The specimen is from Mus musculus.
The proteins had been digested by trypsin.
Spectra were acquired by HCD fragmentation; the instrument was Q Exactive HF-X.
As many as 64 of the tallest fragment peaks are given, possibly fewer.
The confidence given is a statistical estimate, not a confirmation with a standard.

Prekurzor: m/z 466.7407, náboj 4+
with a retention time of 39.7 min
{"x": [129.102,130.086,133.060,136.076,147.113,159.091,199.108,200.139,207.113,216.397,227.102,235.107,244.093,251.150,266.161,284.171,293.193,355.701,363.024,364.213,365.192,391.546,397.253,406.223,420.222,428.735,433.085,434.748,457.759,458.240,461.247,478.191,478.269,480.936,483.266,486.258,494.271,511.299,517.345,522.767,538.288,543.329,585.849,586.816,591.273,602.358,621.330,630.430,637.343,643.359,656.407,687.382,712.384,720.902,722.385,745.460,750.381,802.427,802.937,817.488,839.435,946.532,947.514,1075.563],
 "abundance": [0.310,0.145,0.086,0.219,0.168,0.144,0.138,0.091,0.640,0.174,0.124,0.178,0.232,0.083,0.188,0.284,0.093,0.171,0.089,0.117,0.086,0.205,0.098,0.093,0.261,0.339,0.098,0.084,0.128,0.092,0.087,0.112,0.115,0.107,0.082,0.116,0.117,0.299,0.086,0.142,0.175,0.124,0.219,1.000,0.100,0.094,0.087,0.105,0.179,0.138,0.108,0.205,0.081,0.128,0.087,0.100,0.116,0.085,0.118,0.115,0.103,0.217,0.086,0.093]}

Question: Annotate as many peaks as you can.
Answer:
129.102 y_1-18
130.086 y_1-17
147.113 y_1
207.113 a_2
235.107 b_2
391.546 y_10(3+)
478.191 b_4
538.288 y_9(2+)
586.816 y_10(2+)
591.273 b_5
602.358 y_5
637.343 y_11(2+)
817.488 y_7
946.532 y_8
1075.563 y_9

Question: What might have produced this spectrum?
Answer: SFDQLTPEESKERLGK, 0.99

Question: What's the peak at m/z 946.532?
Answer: The identity of the m/z 946.532 peak is y_8: the last 8 residues (ESKERLGK), charge 1+.